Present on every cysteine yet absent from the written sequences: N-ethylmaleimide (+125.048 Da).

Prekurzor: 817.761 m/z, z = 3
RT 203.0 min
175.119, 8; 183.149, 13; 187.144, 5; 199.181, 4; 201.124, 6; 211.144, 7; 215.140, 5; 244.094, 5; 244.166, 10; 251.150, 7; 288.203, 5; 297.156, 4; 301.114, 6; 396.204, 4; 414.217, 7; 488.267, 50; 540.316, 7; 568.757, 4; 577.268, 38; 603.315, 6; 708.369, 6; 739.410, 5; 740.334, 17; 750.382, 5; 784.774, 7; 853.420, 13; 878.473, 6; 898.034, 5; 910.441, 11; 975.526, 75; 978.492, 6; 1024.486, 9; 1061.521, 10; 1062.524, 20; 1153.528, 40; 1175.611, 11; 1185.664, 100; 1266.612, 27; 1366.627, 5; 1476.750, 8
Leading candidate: HLYPNDLGNELPIPGIQYELR, near certain
Calculated mass: 2450.2594 Da; Matched intensity: 79%; Cleavages seen: 13 of 20; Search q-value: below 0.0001; Precursor neutral mass: 2450.261 Da; Residues the ladder does not order: H1-L2, P4-D6, P12-I13, G15-I16, Q17-E19
Labelled peaks: {"175.119": "y1", "183.149": "int. LP-CO", "211.144": "int. LP", "244.094": "int. NE", "251.150": "b2", "288.203": "y2", "301.114": "int. GNE", "396.204": "b3-H2O", "414.217": "b3", "488.267": "y8 2+", "568.757": "b10-NH3 2+", "577.268": "b10 2+", "708.369": "y5", "740.334": "b6", "853.420": "b7", "878.473": "y7", "910.441": "b8", "975.526": "y8", "1024.486": "b9", "1153.528": "b10", "1185.664": "y10", "1266.612": "b11", "1476.750": "b13"}

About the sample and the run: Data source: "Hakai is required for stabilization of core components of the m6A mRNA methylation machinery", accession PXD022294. The material is from Drosophila melanogaster. Recorded for this sample: strain: S2R+; material: cells; genotype: control knockdown (lacZ dsRNA). The proteins underwent trypsin digestion. Which instrument and fragmentation? Q Exactive Plus and HCD.